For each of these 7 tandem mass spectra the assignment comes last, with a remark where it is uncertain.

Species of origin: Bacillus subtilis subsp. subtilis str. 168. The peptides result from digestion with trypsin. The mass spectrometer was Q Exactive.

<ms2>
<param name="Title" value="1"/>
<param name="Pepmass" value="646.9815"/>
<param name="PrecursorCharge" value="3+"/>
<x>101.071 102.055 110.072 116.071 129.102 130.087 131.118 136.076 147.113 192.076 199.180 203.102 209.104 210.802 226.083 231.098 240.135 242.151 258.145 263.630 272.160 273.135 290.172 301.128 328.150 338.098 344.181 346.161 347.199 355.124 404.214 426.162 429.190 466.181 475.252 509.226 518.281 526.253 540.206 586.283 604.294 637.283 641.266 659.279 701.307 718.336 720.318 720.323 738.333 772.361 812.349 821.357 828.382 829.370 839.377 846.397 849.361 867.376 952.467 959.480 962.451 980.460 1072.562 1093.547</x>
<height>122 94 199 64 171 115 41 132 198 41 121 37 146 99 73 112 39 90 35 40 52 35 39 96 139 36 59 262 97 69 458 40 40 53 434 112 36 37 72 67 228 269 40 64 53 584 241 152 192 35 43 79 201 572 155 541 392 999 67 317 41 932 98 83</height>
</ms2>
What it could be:
1) AHHYQTELIQNEAGGE[Methyl]K | 90%
Ions assigned: 867.376 b7; 980.460 b8; 718.336 y7; 829.370 y8-17; 846.397 y8; 404.214 y4; 475.252 y5; 849.361 b7-18; 959.480 y9; 637.283 b5; 346.161 b3; 604.294 y6; 828.382 y8-18; 110.072 Imm-H; 147.113 y1; 738.333 b6; 129.102 y1-18; 839.377 a7; 720.323 b6-18; 209.104 b2; 328.150 b3-18; 136.076 Imm-Y; 101.071 Imm-Q; 130.087 y1-17; 231.098 internal TE; 509.226 b4; 1072.562 y10; 301.128 internal HY; 102.055 Imm-E; 242.151 internal IQ; 1093.547 b9; 586.283 y6-18; 952.467 a8; 344.181 internal TEL; 701.307 y7-17; 272.160 y2-18; 962.451 b8-18; 429.190 internal HYQ; 290.172 y2; 203.102 internal TE-28; 273.135 internal HY-28

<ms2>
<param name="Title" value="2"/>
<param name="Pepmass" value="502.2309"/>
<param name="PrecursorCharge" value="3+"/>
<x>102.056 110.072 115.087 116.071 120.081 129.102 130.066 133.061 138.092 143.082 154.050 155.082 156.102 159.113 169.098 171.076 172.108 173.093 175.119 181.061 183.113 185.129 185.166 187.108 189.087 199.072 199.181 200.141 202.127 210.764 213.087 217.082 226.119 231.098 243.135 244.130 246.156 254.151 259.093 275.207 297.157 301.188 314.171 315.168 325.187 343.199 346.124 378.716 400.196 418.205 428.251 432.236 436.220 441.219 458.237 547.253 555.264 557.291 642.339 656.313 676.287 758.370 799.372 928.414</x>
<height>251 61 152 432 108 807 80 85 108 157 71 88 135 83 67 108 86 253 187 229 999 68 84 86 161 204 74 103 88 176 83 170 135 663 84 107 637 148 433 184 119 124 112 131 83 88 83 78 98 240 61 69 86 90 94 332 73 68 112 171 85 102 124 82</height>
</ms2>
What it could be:
1) DQRFPNAEEGDGR[Methyl] | 65%
2) DQRFPNAEEGD[Methyl]GR | 15%
3) anything else | 20%
Ions assigned for the first candidate: 246.156 y2; 547.253 b4; 102.056 Imm-E; 418.205 y4; 120.081 Imm-F; 758.370 b6; 400.196 b3; 172.108 y1-17; 676.287 y6

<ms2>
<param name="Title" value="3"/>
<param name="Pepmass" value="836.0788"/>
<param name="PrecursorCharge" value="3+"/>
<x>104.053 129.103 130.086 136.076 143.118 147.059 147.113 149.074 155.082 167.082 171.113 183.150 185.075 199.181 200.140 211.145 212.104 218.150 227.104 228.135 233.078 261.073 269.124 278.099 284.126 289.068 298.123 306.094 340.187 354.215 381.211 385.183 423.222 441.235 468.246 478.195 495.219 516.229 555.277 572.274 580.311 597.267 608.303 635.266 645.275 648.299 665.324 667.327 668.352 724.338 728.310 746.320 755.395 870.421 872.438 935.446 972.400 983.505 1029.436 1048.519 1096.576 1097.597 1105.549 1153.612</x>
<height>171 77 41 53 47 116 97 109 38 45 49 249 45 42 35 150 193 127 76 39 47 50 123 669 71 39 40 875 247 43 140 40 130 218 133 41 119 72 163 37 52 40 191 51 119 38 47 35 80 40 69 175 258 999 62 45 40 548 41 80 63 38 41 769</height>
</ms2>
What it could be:
1) MC[+71.0371]PIETPEGPNIGLIN[+0.9840]SLSSYAK | 90%
Ions assigned: 870.421 y8; 306.094 b2; 1153.612 y11; 278.099 a2; 983.505 y9; 755.395 y7; 183.150 internal PI-28; 340.187 internal PIE; 441.235 internal PIET; 212.104 internal PN; 608.303 internal PEGPNI; 746.320 b6; 104.053 Imm-M; 555.277 y5; 211.145 internal PI; 381.211 y3; 468.246 y4; 218.150 y2; 269.124 internal GPN; 495.219 internal PEGPN; 645.275 b5; 147.113 y1; 129.103 y1-18; 227.104 internal PE; 516.229 b4; 284.126 internal PEG; 728.310 b6-18; 1096.576 y10; 872.438 y17-17(2+); 136.076 Imm-Y; 171.113 internal IG; 143.118 internal IG-28; 1029.436 b9; 130.086 y1-17; 228.135 internal NI; 155.082 internal GP; 667.327 internal PIETPE; 200.140 y2-18

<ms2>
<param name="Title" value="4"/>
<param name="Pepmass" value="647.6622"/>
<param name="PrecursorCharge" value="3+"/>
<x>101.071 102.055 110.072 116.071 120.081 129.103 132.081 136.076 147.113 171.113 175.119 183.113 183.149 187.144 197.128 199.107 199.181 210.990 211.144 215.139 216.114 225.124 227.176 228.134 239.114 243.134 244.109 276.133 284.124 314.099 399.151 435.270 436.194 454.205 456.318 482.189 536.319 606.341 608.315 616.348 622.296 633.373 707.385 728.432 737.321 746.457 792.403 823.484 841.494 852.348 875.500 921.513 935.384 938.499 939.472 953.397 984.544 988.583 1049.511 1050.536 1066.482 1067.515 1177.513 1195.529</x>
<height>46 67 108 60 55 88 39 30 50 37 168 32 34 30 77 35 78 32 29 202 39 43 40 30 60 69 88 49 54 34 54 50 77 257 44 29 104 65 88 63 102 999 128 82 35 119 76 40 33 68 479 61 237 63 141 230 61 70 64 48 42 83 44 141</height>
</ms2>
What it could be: no confident match

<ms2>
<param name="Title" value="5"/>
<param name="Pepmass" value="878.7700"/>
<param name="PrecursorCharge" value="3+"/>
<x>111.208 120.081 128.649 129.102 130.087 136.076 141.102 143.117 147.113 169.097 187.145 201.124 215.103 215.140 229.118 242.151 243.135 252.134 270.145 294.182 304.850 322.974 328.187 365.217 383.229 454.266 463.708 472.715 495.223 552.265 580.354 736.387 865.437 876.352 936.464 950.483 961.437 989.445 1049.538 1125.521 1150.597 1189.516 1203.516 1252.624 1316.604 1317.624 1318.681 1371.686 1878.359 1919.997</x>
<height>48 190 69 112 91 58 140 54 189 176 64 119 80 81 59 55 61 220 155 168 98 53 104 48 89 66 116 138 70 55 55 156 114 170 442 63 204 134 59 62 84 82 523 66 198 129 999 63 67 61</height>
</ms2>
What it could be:
1) E[Methyl]ERM[Oxidation]ENGIVDLPATLAEALEEFK | 25%
2) EE[Methyl]RM[Oxidation]ENGIVDLPATLAEALEEFK | 25%
3) EERM[Oxidation]E[Methyl]NGIVDLPATLAEALEEFK | 25%
4) EER[Methyl]M[Oxidation]ENGIVDLPATLAEALEEFK | 20%
Ions assigned for the first candidate: 1318.681 y12; 1203.516 b10; 936.464 y8; 252.134 internal PAT-18; 961.437 a8; 1316.604 b11; 120.081 Imm-F; 147.113 y1; 169.097 internal PA; 876.352 b7; 294.182 y2; 736.387 y6; 270.145 internal PAT; 141.102 internal PA-28; 989.445 b8; 201.124 internal DL-28; 865.437 y7; 129.102 y1-18; 328.187 internal IVD; 130.087 y1-17; 383.229 internal LPAT; 1150.597 y10; 215.140 internal TL; 215.103 internal VD; 495.223 b8(2+); 454.266 internal PATLA; 187.145 internal TL-28; 243.135 internal LE; 1049.538 y9; 229.118 internal DL; 552.265 y4

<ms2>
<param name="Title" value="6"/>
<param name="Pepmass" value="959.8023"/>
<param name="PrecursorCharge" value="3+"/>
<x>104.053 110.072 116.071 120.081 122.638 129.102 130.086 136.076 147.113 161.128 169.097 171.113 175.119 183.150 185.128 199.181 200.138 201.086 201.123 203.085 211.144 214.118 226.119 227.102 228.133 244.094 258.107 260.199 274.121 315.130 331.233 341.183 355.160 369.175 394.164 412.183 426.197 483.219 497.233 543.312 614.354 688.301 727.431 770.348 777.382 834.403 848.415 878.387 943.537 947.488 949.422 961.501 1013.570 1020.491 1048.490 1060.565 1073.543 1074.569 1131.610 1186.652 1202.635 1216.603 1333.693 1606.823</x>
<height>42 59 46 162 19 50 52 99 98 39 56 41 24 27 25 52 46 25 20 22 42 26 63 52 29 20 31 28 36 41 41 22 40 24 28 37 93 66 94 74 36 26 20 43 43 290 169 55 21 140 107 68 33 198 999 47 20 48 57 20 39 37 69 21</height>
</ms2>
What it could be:
1) RGEFMNE[Methyl]AVPAGE[Methyl]GAMAAILGMDAEALK | 15%
2) RGE[Methyl]FMNEAVPAGE[Methyl]GAMAAILGMDAEALK | 15%
3) R[Methyl]GEFMNEAVPAGE[Methyl]GAMAAILGMDAEALK | 10%
4) anything else | 60%
Ions assigned for the first candidate: 1048.490 b9; 834.403 y8; 1020.491 a9; 120.081 Imm-F; 947.488 y9; 949.422 b8; 147.113 y1; 497.233 internal PAGE[Methyl]GA; 426.197 internal PAGE[Methyl]G; 1333.693 y13; 226.119 internal PAG; 1131.610 y11; 169.097 internal PA; 878.387 b7; 130.086 y1-17; 129.102 y1-18; 1060.565 y10; 777.382 y7; 104.053 Imm-M; 171.113 internal AV; 331.233 y3; 1202.635 y12; 274.121 internal AMA; 258.107 internal NE[Methyl]; 260.199 y2; 201.086 internal GE[Methyl]; 185.128 internal AI; 369.175 internal PAGE[Methyl]; 203.085 internal AM

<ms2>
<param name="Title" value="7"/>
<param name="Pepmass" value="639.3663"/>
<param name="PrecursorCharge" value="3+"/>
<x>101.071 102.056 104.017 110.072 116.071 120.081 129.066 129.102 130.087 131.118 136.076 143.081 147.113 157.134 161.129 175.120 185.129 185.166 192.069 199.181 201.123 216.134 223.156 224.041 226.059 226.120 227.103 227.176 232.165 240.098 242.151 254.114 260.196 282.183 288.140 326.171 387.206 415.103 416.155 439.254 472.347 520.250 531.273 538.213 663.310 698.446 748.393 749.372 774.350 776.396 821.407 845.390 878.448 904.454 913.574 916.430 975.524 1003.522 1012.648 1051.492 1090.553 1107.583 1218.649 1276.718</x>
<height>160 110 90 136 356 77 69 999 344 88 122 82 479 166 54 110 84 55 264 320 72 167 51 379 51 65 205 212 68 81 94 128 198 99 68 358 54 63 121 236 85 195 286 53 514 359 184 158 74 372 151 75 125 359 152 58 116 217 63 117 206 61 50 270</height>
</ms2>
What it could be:
1) RE[Methyl]GYE[Methyl]LQVSKPEVIIK | 50%
2) R[Methyl]EGYE[Methyl]LQVSKPEVIIK | 35%
3) anything else | 15%
Ions assigned for the first candidate: 129.102 y1-18; 663.310 b5; 147.113 y1; 776.396 b6; 698.446 y6; 904.454 b7; 326.171 internal PEV; 130.087 y1-17; 439.254 internal PEVI; 1003.522 b8; 1090.553 b9; 260.196 y2; 520.250 b4; 101.071 Imm-Q; 913.574 y8; 136.076 Imm-Y; 975.524 a8; 102.056 Imm-E; 472.347 y4; 1012.648 y9; 1218.649 b10